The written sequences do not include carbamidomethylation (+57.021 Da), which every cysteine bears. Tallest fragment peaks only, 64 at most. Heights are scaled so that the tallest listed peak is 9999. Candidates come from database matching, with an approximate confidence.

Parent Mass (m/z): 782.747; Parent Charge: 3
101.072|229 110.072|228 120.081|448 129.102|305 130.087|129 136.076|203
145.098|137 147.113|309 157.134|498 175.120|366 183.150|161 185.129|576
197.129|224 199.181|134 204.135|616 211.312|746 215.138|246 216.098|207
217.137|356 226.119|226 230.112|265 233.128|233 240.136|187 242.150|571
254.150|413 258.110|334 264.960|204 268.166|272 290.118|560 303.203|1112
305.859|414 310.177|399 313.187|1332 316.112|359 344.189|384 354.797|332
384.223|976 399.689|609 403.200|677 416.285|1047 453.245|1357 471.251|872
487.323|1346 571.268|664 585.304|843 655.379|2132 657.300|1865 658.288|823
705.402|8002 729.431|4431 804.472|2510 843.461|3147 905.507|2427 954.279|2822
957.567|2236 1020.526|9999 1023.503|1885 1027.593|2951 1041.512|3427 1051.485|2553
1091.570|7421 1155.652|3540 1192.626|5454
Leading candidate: ALQASLAADAELTADTVSMAIVGK
Match confidence: 0.99
Also possible: none found
Modifications: none
Molecular formula: C100H172N26O36S
Intensity explained: 63%
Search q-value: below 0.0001
Protein's organism: Toxoplasma gondii
Peaks accounted for: 101.07 is Q immonium, 129.10 is y1-H2O, 130.09 is y1-NH3, 147.11 is y1, 157.13 is a2, 185.13 is b2, 197.13 is int(LT-H2O), 204.14 is y2, 215.14 is int(LT), 242.15 is int(LQ), 258.11 is int(AAD), 290.12 is int(SMA), 303.20 is y3, 313.19 is b3, 316.11 is int(DAE), 384.22 is b4, 403.20 is int(SMAI), 416.29 is y4, 453.25 is b5-H2O, 471.25 is b5, 487.32 is y5, 655.38 is b7, 705.40 is y7, 804.47 is y8, 905.51 is y9, 1020.53 is y10, 1023.50 is b11-H2O, 1041.51 is b11, 1091.57 is y11, 1192.63 is y12

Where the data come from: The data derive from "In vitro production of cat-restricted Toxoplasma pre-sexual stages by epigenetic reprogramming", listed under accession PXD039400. The study's record names Homo sapiens and Toxoplasma gondii RH. Conditions of this sample: strain: RH AP2XII-1 mAID / AP2XI-2 mAID; material: infected human foreskin fibroblast cells; genotype: AP2XII-1 and AP2XI-2 conditional double knockdown (auxin-inducible degron); treatment: indole-3-acetic acid (AP2 depletion); time: 48 h; medium: DMEM with 10% fetal bovine serum. Digestion enzyme: trypsin. Run on Q Exactive HF.